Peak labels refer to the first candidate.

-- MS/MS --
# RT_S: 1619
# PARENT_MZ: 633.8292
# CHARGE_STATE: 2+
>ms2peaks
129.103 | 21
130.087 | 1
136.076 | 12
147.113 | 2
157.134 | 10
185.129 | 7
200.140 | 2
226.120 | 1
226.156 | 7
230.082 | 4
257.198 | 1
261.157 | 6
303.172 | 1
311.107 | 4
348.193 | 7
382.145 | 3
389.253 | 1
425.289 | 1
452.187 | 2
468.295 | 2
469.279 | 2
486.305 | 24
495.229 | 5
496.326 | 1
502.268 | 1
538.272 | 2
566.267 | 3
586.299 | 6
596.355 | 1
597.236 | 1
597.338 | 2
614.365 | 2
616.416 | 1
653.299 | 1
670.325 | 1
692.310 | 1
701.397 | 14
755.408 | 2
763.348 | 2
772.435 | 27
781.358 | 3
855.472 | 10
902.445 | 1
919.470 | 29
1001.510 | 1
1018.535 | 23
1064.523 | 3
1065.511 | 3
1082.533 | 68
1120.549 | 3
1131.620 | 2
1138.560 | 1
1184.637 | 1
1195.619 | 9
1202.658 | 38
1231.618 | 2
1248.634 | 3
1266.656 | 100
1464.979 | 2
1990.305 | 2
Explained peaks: 147.113 y1 +K; 261.157 y2 +N; 389.253 y3 +K; 486.305 y4 +P; 614.365 y5 +Q; 701.397 y6 +S; 772.435 y7 +A; 919.470 y8 +M(+15.99); 1082.533 y9 +Y; 1195.619 y10 +L; 185.129 b2 +AL; 348.193 b3 +Y; 495.229 b4 +M(+15.99); 566.267 b5 +A; 653.299 b6 +S; 781.358 b7 +Q; 1120.549 b10 +PKN; 129.103 y1-H2O; 130.087 y1-NH3; 468.295 y4-H2O; 469.279 y4-NH3; 597.338 y5-NH3; 755.408 y7-NH3; 855.472 y8-CH4SO; 902.445 y8-NH3; 1018.535 y9-CH4SO; 1064.523 y9-H2O; 1065.511 y9-NH3; 1131.620 y10-CH4SO; 502.268 b5-CH4SO; 763.348 b7-H2O; 157.134 a2; 538.272 a5; 1266.656 p; 226.120 int. QP; 226.156 int. PK; 311.107 int. YM(+15.99); 382.145 int. YM(+15.99)A; 136.076 imm. Y
Match: ALYM(+15.99)ASQPKNK
Probability correct: 99%
Monoisotopic mass: 1265.6438 Da
Error: +0.0 ppm
Explained intensity: 85%
Protein match: Cytochrome c oxidase subunit 7A2-like, mitochondrial (COX7A2L, O14548)
Residues: 104-114
Observed mass: 1265.644 Da

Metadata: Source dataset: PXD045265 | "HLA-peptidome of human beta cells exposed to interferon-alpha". Species sampled: Homo sapiens. Sample details: strain: ECN90 beta-cell line; material: pancreatic beta cells; treatment: interferon-alpha; fraction: even HPLC fractions pool. No digest: the peptides were measured without adding a protease. MS instrument: Q Exactive HF.